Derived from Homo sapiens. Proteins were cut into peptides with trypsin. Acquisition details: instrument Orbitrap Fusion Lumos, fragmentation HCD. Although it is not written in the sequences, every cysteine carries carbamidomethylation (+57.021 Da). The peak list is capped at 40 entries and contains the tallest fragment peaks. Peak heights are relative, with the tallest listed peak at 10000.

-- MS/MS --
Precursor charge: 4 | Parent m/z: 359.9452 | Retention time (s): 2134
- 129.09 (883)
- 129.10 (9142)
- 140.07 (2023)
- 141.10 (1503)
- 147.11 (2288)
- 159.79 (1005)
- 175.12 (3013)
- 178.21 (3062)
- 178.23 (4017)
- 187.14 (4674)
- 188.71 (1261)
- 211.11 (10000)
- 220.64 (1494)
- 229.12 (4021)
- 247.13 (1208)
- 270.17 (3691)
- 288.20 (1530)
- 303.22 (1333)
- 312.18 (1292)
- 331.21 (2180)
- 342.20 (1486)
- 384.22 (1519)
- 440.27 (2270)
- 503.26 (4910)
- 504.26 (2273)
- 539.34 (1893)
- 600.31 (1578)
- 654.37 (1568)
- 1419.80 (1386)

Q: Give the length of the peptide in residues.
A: It contains 11 residues.

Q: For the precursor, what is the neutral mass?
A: 1435.752 Da = 4 × (m/z − 1.00728).

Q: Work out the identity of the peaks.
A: y1 at 147.11, y2 at 303.22, y3 at 440.27, y3^2 at 220.64, y4 at 539.34, y4^2 at 270.17, y5 at 654.37, y6^2 at 384.22, y1-H2O at 129.10

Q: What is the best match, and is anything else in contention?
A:
1. (-17.03)-QTQSK(+114.04)IDVHRK | 0.99